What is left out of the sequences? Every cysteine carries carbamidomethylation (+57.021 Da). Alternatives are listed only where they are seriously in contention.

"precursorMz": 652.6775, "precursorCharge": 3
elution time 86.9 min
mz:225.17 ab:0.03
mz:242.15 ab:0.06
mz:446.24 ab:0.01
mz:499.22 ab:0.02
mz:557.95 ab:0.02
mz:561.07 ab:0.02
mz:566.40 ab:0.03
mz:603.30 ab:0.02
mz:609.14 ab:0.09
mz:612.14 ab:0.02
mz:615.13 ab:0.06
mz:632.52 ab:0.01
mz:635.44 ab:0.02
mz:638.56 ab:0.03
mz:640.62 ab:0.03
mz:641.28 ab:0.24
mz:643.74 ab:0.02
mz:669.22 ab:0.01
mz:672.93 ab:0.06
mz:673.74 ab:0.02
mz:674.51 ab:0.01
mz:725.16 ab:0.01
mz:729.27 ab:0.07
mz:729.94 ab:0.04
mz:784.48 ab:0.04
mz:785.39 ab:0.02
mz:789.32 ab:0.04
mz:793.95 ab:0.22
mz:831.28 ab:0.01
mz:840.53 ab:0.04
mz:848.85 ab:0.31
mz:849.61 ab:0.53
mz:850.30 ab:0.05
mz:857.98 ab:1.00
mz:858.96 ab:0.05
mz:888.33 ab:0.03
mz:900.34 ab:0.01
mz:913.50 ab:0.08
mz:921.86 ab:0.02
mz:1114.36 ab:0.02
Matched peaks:
225.17	b2-NH3
242.15	b2
609.14	y15-H2O^3
672.93	y11^2
729.27	y12^2
789.32	y6
793.95	y13^2
848.85	y14-H2O^2
857.98	y14^2
Best candidate: LQQELDDLLVDLDHQR(+6), confident, 99%
Modified residues: a heavy SILAC label on R16; Elemental formula: C77[13C]6H136N24O30; Calculated mass: 1955.0055 Da; Error: +2.6 ppm; Explained intensity: 55%; Taxon: Mus musculus; Precursor neutral mass: 1955.011 Da; Order taken from the database: L1-Q2, D6-V10, D11-R16

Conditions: In terms of species, the sample is from Mus musculus. Conditions of this sample: strain: TtT/GF; material: cultured cells; silac mix: vehicle (light) and TGFβ (heavy); fraction: fraction 2. Proteolysis: trypsin. Which instrument? LTQ Orbitrap. MS2 resolution: low (0.5 m/z tolerance).